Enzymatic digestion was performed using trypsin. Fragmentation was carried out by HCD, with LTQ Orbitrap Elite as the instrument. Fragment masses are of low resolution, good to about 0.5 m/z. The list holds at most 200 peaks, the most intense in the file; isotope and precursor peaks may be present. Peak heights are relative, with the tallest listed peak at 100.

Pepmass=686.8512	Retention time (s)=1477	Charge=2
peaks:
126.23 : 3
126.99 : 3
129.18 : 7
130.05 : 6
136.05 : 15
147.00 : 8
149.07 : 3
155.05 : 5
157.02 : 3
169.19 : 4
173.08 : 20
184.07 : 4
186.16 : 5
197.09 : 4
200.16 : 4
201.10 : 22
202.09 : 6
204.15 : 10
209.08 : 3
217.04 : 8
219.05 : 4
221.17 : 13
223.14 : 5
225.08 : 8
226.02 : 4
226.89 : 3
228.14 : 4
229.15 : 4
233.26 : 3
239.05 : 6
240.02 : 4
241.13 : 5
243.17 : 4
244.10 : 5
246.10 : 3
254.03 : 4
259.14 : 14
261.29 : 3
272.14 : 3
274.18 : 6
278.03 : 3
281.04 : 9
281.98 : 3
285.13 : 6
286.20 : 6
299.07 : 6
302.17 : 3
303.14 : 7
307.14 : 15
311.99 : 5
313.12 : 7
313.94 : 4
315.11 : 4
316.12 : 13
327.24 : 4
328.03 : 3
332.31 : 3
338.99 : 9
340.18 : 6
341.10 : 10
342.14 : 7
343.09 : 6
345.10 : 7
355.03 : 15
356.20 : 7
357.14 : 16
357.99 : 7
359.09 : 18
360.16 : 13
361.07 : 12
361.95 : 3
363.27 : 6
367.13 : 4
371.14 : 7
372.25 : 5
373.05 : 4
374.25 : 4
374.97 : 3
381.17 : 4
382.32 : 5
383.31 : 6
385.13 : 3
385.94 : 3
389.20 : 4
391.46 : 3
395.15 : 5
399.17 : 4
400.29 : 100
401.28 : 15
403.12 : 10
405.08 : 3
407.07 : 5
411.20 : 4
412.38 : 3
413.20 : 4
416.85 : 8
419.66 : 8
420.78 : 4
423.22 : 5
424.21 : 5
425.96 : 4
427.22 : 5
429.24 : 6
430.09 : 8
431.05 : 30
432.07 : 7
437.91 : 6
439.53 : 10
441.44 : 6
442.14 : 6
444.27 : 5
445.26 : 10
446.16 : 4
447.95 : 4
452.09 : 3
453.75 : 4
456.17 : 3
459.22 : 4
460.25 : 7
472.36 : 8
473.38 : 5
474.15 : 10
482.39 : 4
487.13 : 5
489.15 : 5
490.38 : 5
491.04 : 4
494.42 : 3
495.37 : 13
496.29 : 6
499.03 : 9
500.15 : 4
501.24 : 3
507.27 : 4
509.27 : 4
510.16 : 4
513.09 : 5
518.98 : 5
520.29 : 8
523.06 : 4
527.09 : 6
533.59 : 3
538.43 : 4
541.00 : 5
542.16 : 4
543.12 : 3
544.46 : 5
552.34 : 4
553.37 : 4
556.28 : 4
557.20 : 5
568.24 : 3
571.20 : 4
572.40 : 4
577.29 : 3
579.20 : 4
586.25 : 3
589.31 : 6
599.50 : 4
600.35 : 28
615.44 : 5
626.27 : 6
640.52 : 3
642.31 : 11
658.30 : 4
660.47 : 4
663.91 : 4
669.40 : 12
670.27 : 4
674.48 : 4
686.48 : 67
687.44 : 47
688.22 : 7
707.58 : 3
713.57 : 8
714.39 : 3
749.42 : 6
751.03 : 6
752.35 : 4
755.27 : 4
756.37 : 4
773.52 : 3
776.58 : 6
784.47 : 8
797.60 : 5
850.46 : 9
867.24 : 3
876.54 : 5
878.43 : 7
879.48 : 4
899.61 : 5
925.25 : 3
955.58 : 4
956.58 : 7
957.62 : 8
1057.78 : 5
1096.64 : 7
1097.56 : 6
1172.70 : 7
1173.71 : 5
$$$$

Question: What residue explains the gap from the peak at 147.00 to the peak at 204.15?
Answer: The distance between the peaks is 57.15, which fits the residue mass of glycine (G), 57.02.

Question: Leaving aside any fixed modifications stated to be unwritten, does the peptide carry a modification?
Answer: Nope.

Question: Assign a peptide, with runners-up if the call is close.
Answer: AEDTGDAITVPVGK
Match confidence: 99%

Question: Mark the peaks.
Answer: 400.29 y4, 600.35 y6, 201.10 b2, 173.08 a2, 357.14 y7^2, 401.28 y4 isotope, 316.12 b3, 642.31 b7-H2O or y13-H2O^2, 204.15 y2, 474.15 b5, 784.47 y8, 147.00 y1, 956.58 y10, 303.14 y3, 589.31 b6, 571.20 b6-H2O, 389.20 a4, 399.17 b4-H2O, 456.17 b5-H2O

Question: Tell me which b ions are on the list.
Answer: b2, b3, b5 and b6.

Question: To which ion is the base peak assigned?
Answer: You are looking at y4 at m/z 400.29, which corresponds to the last 4 residues (PVGK), charge 1+.